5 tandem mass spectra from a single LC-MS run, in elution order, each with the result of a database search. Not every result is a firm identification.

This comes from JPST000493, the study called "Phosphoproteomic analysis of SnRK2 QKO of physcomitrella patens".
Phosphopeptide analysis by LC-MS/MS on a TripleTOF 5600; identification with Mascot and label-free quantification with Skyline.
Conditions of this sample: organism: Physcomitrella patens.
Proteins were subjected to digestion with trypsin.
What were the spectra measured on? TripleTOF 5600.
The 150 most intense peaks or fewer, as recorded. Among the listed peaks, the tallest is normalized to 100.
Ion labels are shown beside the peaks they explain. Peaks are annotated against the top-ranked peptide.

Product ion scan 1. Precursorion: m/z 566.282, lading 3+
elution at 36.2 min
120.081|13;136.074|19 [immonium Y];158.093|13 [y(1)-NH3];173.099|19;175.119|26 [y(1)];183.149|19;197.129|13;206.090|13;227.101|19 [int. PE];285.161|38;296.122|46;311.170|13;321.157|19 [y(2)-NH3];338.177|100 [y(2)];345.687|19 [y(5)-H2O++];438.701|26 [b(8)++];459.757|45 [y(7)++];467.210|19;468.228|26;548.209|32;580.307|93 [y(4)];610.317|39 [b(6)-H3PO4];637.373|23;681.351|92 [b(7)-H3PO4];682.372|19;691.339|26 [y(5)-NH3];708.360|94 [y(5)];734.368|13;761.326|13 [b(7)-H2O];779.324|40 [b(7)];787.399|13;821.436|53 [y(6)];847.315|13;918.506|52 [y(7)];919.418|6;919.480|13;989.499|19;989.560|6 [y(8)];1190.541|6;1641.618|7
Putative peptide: SKS[Phospho]PEVAPLQLEYR (prob. 80%); S[Phospho]KSPEVAPLQLEYR (prob. 20%)
These differ only in where the modification sits.

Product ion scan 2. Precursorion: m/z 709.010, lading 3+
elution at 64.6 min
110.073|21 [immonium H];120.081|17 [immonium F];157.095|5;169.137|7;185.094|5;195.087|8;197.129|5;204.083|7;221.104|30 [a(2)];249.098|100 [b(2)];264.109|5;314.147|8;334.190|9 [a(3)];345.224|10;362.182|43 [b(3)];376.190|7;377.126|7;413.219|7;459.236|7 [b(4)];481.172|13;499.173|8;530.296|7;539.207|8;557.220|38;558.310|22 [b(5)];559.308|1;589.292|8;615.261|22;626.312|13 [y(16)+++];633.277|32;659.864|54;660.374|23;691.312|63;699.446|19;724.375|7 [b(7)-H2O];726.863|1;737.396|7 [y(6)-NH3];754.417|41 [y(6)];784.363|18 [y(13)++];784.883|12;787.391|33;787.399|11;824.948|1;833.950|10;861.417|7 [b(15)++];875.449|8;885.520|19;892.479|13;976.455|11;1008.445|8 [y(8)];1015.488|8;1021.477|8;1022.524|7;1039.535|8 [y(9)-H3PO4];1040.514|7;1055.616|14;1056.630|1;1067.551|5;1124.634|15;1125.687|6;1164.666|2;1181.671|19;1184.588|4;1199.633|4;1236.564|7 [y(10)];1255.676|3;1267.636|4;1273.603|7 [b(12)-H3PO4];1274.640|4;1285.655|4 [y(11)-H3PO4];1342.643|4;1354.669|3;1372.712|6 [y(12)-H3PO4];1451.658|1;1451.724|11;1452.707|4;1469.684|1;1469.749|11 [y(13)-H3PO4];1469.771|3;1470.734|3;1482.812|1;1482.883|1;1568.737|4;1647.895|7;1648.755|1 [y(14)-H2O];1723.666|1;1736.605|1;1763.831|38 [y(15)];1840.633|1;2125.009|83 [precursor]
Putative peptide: [Gln->pyro-Glu]-QHLPVPSFVESS[Phospho]PPRQEK (prob. 80%); [Gln->pyro-Glu]-QHLPVPSFVES[Phospho]SPPRQEK (prob. 20%)
These differ only in where the modification sits.

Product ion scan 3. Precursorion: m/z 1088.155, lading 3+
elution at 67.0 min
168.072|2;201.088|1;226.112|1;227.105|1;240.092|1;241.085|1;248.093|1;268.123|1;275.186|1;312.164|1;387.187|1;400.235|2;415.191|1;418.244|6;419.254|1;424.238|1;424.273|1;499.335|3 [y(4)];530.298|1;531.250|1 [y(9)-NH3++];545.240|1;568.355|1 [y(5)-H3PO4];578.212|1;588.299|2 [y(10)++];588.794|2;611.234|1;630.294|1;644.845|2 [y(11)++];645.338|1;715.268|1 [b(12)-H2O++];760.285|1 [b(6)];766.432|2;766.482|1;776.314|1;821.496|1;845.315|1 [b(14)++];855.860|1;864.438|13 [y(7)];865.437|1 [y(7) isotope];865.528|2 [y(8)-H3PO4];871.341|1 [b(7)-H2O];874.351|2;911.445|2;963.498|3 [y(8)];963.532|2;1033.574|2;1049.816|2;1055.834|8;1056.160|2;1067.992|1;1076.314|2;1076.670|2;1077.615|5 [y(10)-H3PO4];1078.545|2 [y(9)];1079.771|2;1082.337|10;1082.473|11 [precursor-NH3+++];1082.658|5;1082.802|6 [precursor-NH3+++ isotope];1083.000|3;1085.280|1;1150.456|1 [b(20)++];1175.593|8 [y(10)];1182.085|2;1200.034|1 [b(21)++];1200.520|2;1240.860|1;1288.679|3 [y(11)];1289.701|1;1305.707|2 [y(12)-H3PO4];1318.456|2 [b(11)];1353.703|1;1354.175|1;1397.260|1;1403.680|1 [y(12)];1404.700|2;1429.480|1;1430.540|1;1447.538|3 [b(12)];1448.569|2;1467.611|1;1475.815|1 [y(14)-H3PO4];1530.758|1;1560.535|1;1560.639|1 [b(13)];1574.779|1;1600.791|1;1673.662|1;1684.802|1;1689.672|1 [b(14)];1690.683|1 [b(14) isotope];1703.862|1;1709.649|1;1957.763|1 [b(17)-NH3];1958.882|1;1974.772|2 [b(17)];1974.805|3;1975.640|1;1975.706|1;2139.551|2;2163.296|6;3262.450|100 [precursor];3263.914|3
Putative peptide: EYSQDHEANDEEIEGLDLPDVPTS[Phospho]PVRK (prob. 80%); EYSQDHEANDEEIEGLDLPDVPT[Phospho]SPVRK (prob. 5%)
These differ only in where the modification sits.

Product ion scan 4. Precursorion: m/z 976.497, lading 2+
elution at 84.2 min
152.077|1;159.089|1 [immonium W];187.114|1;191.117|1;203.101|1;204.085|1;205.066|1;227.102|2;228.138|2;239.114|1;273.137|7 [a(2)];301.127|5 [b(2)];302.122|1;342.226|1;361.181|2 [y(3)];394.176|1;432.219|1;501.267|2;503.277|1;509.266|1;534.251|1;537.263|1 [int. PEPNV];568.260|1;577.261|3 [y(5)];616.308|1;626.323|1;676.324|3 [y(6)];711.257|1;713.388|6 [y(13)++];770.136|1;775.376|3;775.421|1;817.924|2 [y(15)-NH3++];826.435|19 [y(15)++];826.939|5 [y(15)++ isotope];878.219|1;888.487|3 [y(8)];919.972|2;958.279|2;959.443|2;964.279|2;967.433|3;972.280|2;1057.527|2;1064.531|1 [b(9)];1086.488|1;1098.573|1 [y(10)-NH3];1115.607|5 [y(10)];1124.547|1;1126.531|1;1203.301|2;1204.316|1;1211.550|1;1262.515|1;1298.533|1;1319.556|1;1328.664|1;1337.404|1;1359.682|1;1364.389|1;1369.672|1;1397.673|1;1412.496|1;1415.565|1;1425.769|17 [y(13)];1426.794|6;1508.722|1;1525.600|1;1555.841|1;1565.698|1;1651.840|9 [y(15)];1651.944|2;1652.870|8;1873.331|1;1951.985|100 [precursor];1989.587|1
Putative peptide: NWPEPNVQVIVVTDGER (prob. 90%)
Modifications: none
Monoisotopic mass: 1950.9799 Da

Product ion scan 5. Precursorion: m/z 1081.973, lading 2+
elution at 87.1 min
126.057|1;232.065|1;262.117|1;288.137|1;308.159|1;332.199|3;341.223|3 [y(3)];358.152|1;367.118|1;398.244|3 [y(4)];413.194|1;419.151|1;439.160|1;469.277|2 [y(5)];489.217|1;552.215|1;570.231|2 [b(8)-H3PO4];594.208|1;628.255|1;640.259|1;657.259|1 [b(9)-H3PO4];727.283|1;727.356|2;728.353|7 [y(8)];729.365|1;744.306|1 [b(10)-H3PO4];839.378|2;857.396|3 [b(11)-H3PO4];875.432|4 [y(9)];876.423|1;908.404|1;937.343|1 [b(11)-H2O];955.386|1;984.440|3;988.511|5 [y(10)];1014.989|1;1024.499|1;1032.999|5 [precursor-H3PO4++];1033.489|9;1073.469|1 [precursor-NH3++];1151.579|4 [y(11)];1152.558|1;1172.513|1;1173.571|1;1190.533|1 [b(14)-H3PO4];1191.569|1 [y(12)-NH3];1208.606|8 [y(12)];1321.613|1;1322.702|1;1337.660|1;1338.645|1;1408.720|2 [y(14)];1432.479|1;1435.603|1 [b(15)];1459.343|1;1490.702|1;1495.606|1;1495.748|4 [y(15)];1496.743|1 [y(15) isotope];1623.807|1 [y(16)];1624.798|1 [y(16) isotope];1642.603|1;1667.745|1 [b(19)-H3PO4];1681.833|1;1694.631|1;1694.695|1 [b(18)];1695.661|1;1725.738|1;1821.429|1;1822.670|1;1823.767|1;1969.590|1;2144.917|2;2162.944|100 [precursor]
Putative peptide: GGSS[Phospho]GGGQSSLGYLFGSDAGPPK (prob. 45%); GGS[Phospho]SGGGQSSLGYLFGSDAGPPK (prob. 40%)
These differ only in where the modification sits.